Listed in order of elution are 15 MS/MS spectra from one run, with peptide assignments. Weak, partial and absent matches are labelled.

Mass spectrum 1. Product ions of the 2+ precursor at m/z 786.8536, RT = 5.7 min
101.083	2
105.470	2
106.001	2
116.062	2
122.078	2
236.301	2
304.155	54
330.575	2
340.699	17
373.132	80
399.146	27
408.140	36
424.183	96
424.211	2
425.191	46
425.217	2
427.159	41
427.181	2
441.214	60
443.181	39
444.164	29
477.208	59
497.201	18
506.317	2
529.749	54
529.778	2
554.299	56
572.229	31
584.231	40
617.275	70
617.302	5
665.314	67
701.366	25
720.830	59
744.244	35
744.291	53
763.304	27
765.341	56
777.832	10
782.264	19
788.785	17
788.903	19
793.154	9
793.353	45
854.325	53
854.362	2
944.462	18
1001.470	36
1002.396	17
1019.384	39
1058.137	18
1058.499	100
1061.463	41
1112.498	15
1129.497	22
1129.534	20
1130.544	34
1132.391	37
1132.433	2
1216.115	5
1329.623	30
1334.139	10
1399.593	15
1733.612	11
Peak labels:
y3 +HER	441.214
y4 +I	554.299
y5 +F	701.366
y7 +DQ	944.462
y8 +G	1001.470
y9 +G	1058.499
y9++	529.749
y10 +A	1129.534
y12 +EA	1329.623
y12++	665.314
b3 +[Carbamidomethyl]-GEE	373.132
b6 +AAG	572.229
b8 +GD	744.291
y10-NH3	1112.498
y13-H2O++	720.830
b5-H2O	497.201
b9-H2O	854.325
b10-NH3	1002.396
Peptide: [Carbamidomethyl]-GEEAAGGDQFIHER
Reliability: 65%
Could also be: GE[Carbamidomethyl]EAAGGDQFIHER (confidence 5%); something else (confidence 30%)
The site of the modification is ambiguous.

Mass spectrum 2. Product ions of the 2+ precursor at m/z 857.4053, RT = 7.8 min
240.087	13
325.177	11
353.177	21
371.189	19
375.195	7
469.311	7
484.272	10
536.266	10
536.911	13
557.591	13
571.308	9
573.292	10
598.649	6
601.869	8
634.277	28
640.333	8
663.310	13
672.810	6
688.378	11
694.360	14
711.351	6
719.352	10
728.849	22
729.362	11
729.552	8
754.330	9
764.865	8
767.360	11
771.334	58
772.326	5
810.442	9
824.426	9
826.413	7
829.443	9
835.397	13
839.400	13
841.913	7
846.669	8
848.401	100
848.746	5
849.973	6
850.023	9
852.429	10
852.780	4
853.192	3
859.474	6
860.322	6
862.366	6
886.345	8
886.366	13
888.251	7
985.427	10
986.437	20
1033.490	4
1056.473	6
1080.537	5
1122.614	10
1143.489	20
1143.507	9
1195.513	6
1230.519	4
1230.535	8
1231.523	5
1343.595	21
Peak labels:
y3 +EAR	375.195
y6 +GSD	634.277
y7 +H	771.334
y8 +D	886.366
y9 +V	985.427
y10 +A	1056.473
y11 +S	1143.507
y12 +S	1230.535
y13 +L	1343.595
y14++ +L	728.849
b3 +[Carbamidomethyl]-EAL	371.189
b4 +L	484.272
b5 +S	571.308
b10	1080.537
y13-H2O++	663.310
b3-H2O	353.177
b6-H2O	640.333
b8-H2O	810.442
parent-H2O++	848.401
Peptide: [Carbamidomethyl]-EALLSSAVDHGSDEAR
Reliability: 60%
Could also be: E[Carbamidomethyl]ALLSSAVDHGSDEAR (confidence 10%); something else (confidence 30%)
The site of the modification is ambiguous.

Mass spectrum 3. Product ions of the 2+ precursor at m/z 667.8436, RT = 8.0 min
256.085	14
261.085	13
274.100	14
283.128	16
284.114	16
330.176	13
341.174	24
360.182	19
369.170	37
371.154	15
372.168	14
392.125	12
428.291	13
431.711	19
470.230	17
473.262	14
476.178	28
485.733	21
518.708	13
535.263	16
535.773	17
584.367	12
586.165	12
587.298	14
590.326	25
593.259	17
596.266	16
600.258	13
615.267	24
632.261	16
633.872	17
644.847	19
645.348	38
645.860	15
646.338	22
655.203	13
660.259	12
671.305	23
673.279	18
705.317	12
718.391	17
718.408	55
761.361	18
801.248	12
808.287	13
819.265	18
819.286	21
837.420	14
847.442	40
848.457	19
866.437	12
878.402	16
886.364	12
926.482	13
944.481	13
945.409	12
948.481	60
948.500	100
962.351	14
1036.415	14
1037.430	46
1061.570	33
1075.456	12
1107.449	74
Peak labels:
y8	847.442
y9 +T	948.481
y10 +I	1061.570
b2 +[Carbamidomethyl]-DT	274.100
b3-H2O	369.170
b8-NH3	886.364
Peptide: [Carbamidomethyl]-DTITEATNTAIK
Reliability: 25%
Could also be: D[Carbamidomethyl]TITEATNTAIK (confidence 10%); something else (confidence 65%)
The site of the modification is ambiguous.

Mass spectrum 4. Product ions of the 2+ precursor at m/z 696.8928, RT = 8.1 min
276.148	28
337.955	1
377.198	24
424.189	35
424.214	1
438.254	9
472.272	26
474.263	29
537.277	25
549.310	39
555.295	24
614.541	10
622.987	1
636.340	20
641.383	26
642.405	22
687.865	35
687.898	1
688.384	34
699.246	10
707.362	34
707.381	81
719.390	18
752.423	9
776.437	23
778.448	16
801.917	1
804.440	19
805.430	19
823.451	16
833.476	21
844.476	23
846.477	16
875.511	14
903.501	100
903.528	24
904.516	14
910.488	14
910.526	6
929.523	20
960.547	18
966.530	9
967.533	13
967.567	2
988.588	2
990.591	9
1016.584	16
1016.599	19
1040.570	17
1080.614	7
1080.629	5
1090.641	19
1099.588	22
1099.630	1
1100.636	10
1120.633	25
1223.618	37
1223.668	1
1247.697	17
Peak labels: nothing assigned
Peptide: unassigned

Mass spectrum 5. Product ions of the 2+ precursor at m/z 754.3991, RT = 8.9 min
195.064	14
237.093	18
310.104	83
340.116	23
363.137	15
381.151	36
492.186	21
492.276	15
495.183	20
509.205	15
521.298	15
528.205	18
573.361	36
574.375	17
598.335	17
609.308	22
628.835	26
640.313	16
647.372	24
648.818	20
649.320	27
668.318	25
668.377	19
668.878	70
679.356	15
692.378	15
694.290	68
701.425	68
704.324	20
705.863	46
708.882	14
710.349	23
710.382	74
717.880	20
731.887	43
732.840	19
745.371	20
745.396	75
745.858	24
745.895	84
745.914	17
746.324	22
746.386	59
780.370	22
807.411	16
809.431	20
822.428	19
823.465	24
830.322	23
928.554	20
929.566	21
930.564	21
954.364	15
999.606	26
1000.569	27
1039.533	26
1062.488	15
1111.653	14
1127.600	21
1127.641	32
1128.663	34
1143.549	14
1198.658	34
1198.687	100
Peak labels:
y5	573.361
y6 +Q	701.425
y8 +NI	928.554
y9 +A	999.606
y10 +Q	1127.641
y11 +A	1198.687
y12++ +H	668.377
b3 +[Carbamidomethyl]-DHA	381.151
b4 +Q	509.205
b6 +AN	694.290
b3-H2O	363.137
b4-NH3	492.186
parent-H2O++	745.396
parent-NH3++	745.895
Peptide: [Carbamidomethyl]-DHAQANIQATLIR
Reliability: 50%
Could also be: D[Carbamidomethyl]HAQANIQATLIR (confidence 30%); DH[Carbamidomethyl]AQANIQATLIR (confidence 10%)
The site of the modification is ambiguous.

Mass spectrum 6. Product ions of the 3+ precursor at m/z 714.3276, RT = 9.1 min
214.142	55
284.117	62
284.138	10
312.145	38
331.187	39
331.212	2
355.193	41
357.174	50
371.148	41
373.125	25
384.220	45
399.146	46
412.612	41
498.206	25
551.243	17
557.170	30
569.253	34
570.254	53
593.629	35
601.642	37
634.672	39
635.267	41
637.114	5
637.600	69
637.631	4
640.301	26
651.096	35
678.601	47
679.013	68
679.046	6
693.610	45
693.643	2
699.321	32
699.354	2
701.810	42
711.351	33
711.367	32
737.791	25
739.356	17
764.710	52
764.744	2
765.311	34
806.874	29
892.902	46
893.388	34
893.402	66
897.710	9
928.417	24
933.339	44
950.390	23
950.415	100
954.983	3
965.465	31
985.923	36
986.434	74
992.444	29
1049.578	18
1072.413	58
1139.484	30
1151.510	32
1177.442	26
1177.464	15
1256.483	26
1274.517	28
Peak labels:
y10	1177.464
y11 +P	1274.517
y12++ +K	701.810
y16++	892.902
y17++ +D	950.415
y18++ +A	985.923
b3 +[Carbamidomethyl]-IAD	357.174
b5 +PD	569.253
b6 +A	640.301
b7 +V	739.356
y4-H2O	384.220
y11-H2O	1256.483
b5-H2O	551.243
a7	711.367
y16++ 13C	893.402
Peptide: [Carbamidomethyl]-IADPDAVKPDDWDEDAPSK
Reliability: 40%
Could also be: something else (confidence 60%)

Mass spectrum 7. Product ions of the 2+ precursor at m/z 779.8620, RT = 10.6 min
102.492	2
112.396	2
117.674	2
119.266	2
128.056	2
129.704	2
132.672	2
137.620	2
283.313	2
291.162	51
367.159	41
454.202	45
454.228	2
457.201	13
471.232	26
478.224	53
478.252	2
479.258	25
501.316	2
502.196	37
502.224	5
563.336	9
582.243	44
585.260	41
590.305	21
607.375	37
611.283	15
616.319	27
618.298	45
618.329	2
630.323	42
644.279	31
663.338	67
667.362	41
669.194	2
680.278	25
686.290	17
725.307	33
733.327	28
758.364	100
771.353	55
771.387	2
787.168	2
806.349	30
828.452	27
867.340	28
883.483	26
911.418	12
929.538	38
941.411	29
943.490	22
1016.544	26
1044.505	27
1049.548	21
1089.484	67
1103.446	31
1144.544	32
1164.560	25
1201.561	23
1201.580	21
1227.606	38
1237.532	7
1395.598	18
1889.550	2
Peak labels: nothing assigned
Peptide: no peptide assigned

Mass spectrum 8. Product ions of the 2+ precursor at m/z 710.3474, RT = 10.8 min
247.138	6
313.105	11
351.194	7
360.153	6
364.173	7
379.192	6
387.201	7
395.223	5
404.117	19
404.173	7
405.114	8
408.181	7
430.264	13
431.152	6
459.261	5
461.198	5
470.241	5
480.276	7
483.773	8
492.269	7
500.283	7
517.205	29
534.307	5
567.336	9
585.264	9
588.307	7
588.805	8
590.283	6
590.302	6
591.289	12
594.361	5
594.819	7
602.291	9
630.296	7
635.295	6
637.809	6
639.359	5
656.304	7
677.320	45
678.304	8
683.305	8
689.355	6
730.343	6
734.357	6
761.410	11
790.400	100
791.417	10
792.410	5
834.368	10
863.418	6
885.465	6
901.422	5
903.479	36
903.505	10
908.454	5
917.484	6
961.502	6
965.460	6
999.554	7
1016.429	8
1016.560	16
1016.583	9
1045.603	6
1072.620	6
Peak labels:
y5	590.283
y6 +S	677.320
y7 +L	790.400
y8 +L	903.479
y9 +L	1016.583
y10++ +C[Carbamidomethyl]	588.805
b3 +[Carbamidomethyl]-GEC[Carbamidomethyl]	404.117
b4 +L	517.205
b5 +L	630.296
y8-H2O	885.465
y9-NH3	999.554
y9-NH3++	500.283
a5	602.291
C[Carbamidomethyl]LL internal	387.201
Peptide: [Carbamidomethyl]-GEC[Carbamidomethyl]LLLSSVDNR
Reliability: 65%
Could also be: GE[Carbamidomethyl]C[Carbamidomethyl]LLLSSVDNR (confidence 5%); something else (confidence 30%)
The site of the modification is ambiguous.

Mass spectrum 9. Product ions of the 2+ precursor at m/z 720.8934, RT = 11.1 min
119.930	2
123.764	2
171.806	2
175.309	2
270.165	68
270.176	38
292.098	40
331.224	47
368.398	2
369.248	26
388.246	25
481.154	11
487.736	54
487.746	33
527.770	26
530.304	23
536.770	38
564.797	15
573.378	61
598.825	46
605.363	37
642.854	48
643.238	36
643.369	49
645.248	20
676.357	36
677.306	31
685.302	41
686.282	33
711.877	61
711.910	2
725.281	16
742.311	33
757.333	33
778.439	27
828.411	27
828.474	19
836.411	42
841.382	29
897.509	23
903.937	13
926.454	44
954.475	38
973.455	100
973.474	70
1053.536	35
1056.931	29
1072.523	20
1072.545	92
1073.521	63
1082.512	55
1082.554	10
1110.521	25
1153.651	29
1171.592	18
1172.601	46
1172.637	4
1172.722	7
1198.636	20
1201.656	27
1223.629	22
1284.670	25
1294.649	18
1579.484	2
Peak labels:
y4	388.246
y8	836.411
y9 +H	973.474
y10 +V	1072.545
y10++	536.770
y11 +V	1171.592
y12 +L	1284.670
y12++	642.854
b2 +[Carbamidomethyl]-VL	270.176
b3 +V	369.248
b5 +VH	605.363
b9	1053.536
b11 +GL	1223.629
b12 +A	1294.649
y10-H2O++	527.770
parent-H2O++	711.877
Peptide: [Carbamidomethyl]-VLVVHDGFEGLAK
Reliability: 65%
Could also be: something else (confidence 35%)

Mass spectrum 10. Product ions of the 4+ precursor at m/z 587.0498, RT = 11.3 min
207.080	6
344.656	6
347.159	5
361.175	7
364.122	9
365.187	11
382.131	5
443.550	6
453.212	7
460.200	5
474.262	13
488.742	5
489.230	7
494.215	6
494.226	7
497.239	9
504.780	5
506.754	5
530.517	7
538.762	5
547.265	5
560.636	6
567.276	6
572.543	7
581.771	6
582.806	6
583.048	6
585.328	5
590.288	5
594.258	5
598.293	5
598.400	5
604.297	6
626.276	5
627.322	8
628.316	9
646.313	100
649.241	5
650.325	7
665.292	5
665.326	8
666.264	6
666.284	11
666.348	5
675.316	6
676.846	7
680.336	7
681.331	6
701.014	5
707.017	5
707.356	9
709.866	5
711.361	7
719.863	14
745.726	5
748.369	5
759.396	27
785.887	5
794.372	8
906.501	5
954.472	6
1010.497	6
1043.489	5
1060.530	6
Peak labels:
y3 +EGR	361.175
y4 +L	474.262
y6 +GD	646.313
y7 +L	759.396
y9 +NH	1010.497
y13++	719.863
y15+++ +KL	560.636
b3 +NLH	365.187
b4 +E	494.226
b5 +D[Carbamidomethyl]	666.284
b6 +K	794.372
y9-NH3++	497.239
y13-NH3++	711.361
b5-NH3	649.241
b8-H2O++	488.742
b8-NH3++	489.230
b9-NH3++	538.762
Peptide: NLHED[Carbamidomethyl]KLSVIENHLGDLEGR
Reliability: 15%
Could also be: [Carbamidomethyl]-NLHEDKLSVIENHLGDLEGR (confidence 10%); NLHE[Carbamidomethyl]DKLSVIENHLGDLEGR (confidence 5%); NLH[Carbamidomethyl]EDKLSVIENHLGDLEGR (confidence 5%); something else (confidence 65%)
The site of the modification is ambiguous.

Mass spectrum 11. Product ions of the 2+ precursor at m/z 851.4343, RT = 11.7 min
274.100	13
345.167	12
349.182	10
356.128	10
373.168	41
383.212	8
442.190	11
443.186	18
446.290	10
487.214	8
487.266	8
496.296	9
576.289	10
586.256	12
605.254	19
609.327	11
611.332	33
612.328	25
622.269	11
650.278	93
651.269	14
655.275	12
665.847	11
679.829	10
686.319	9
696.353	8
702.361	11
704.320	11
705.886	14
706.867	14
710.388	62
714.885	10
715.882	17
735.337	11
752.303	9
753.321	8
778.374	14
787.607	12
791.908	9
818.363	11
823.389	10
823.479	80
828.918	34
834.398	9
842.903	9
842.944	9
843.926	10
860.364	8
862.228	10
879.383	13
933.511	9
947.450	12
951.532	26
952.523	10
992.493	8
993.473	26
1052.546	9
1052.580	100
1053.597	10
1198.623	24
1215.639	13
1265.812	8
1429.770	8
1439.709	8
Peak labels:
y3 +HAR	383.212
y4 +L	496.296
y5 +D	611.332
y6 +V	710.388
y7 +L	823.479
y8 +Q	951.532
y9 +T	1052.580
y10 +Y	1215.639
y12++ +VN	714.885
b2 +[Carbamidomethyl]-TD	274.100
b3 +V	373.168
b4 +N	487.214
b5 +Y	650.278
b7 +TQ	879.383
y8-H2O	933.511
y10-NH3	1198.623
y12-H2O++	705.886
parent-NH3++	842.903
Peptide: [Carbamidomethyl]-TDVNYTQLVDLHAR
Reliability: 75%
Could also be: something else (confidence 25%)

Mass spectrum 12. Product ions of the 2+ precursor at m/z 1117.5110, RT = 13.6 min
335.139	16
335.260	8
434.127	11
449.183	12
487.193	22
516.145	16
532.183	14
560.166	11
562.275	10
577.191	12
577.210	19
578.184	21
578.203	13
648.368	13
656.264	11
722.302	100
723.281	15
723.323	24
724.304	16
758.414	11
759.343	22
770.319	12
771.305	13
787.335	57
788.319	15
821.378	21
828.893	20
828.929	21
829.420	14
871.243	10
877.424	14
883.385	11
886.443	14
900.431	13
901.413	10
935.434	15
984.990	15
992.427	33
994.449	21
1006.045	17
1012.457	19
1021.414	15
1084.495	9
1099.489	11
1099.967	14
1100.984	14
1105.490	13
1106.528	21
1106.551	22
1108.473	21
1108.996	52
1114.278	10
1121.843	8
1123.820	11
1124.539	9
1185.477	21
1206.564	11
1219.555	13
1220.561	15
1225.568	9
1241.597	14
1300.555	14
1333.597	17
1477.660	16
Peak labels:
y4	562.275
y5 +C[Carbamidomethyl]	722.302
y6 +V	821.378
y7 +N	935.434
y8 +G	992.427
y10 +NL	1219.555
y11 +N	1333.597
y14++ +PLL	828.929
y15++ +N[Deamidated]	886.443
b5	578.184
b7 +PL	788.319
b8 +L	901.413
y17-H2O++	984.990
b7-H2O	770.319
b7-NH3	771.305
b8-H2O	883.385
b11-NH3	1225.568
parent-NH3++	1108.996
y10 13C	1220.561
Peptide: C[Carbamidomethyl]STNN[Deamidated]PLLNNLGNVC[Carbamidomethyl]INC[Carbamidomethyl]R
Reliability: 45%
Could also be: C[Carbamidomethyl]STN[Deamidated]NPLLNNLGNVC[Carbamidomethyl]INC[Carbamidomethyl]R (confidence 40%); C[Carbamidomethyl]STNNPLLNNLGNVC[Carbamidomethyl]INC[Carbamidomethyl]R at M+1 (confidence 5%)

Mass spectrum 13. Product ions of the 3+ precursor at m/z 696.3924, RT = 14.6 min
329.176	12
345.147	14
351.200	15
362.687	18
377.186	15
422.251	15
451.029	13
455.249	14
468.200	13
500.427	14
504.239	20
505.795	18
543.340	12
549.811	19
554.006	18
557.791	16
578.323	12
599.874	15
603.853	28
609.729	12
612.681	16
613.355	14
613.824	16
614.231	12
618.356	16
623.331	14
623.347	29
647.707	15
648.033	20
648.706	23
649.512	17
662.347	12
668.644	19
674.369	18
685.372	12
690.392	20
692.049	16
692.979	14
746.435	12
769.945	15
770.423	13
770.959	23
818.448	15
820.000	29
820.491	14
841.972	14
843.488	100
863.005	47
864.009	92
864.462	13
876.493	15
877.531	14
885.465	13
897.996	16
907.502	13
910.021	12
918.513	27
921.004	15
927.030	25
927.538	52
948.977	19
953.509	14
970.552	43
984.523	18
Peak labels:
y7	746.435
y8 +P	843.488
y8++	422.251
y13++	769.945
y15++ +SV	863.005
y16++ +Q	927.030
y16+++	618.356
y17++ +S	970.552
y16-NH3++	918.513
b3-H2O	345.147
b9-NH3++	557.791
b10-H2O++	613.824
b11-H2O++	662.347
b15-NH3++	876.493
parent-H2O+++	690.392
y16++ 13C	927.538
Peptide: FSQSVFH[Carbamidomethyl]LKLPQVLSATK
Reliability: 30%
Could also be: FSQSVFHLK[Carbamidomethyl]LPQVLSATK (confidence 10%); something else (confidence 60%)
The site of the modification is ambiguous.

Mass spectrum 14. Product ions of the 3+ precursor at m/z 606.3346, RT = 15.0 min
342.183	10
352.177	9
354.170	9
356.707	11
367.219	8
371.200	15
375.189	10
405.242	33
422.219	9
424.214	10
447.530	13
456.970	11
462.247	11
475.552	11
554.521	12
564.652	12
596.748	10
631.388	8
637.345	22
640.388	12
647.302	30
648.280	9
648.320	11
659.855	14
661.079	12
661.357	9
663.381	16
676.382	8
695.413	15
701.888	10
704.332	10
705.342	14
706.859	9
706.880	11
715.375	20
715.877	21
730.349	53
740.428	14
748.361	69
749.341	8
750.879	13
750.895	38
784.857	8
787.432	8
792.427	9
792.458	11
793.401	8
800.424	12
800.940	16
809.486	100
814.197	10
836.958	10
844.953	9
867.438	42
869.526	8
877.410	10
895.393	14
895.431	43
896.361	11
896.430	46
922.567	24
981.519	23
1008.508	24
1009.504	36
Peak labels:
b3 +RVD	371.200
b5 +FE	647.302
b6 +T	748.361
b7++ +V	424.214
b12++	715.375
b13++ +A	750.895
b14++ +V	800.424
b3-NH3	354.170
b6-H2O	730.349
b12-NH3++	706.859
LPM internal	342.183
b12++ 13C	715.877
Peptide: RVDFETVLPMLQAVAK
Reliability: 25%
Could also be: something else (confidence 75%)

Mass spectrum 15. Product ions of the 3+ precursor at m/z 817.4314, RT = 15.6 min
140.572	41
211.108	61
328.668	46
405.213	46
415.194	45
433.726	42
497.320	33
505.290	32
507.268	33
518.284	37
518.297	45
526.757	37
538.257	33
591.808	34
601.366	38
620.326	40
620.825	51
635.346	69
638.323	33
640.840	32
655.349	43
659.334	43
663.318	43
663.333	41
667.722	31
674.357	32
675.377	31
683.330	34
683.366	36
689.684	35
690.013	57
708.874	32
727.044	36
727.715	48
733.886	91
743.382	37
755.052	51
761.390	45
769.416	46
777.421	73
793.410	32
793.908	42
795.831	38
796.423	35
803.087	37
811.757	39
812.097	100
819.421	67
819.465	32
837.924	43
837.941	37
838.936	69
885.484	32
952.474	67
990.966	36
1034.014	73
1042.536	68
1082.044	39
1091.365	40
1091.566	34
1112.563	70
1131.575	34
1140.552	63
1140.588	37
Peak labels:
y3 +ETR	405.213
y4 +I	518.297
y5 +H	655.349
y10	1112.563
y13++ +PGV	683.366
y14++ +T	733.886
y16++ +AH	837.924
y20+++	727.044
y21++ +T	1140.588
b5	663.333
b10++	591.808
b11++ +G	620.326
y5-NH3	638.323
y8-H2O	952.474
y13-H2O++	674.357
y15-H2O++	793.410
y15-NH3++	793.908
y17-H2O++	885.484
y21-H2O++	1131.575
a5	635.346
parent-NH3+++	811.757
b11++ 13C	620.825
parent-NH3+++ 13C	812.097
Peptide: [Carbamidomethyl]-LTLYDIAHTPGVAADLSHIETR
Reliability: 85%
Could also be: something else (confidence 15%)
Formula: C108H172N30O35

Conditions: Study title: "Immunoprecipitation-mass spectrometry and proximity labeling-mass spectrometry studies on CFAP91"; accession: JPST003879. Derived from Mus musculus. Recorded for this sample: method: nanoLC-MS/MS, timsTOF Pro. For digestion, trypsin was used.